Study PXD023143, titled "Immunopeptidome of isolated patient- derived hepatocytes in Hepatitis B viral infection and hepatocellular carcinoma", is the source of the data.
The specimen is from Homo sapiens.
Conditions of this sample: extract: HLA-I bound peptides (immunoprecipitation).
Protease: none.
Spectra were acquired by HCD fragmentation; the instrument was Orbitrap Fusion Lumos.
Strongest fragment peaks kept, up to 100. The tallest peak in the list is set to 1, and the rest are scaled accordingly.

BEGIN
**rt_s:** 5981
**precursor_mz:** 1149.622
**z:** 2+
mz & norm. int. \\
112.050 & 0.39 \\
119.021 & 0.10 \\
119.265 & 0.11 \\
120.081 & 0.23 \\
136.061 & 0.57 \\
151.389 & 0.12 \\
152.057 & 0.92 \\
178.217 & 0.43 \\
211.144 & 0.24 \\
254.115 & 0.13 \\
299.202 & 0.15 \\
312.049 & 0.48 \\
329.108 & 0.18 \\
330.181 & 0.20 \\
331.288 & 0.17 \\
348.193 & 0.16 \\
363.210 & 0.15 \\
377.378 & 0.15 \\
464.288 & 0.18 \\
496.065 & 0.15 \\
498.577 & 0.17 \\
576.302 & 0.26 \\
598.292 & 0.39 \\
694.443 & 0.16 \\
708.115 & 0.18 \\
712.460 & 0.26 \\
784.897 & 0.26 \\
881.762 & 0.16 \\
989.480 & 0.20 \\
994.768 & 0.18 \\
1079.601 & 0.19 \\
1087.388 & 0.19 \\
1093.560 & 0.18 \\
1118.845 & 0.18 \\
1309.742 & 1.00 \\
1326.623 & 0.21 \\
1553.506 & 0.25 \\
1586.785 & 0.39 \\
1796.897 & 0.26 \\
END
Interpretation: FLSLDLQGDPRESQPLLGTVI
Estimated confidence: 0.90
Mods: none; Chemical formula: C103H168N26O33; Matched intensity: 37%; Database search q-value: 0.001
Assigned peaks: immonium F = 120.081; b3-H2O = 330.181; b3 = 348.193; b5 = 576.302; internal PRESQ = 598.292; y7-H2O = 694.443; y7 = 712.460; b14-H2O++ = 784.897; b9 = 989.480; y12 = 1309.742; b14 = 1586.785; b16 = 1796.897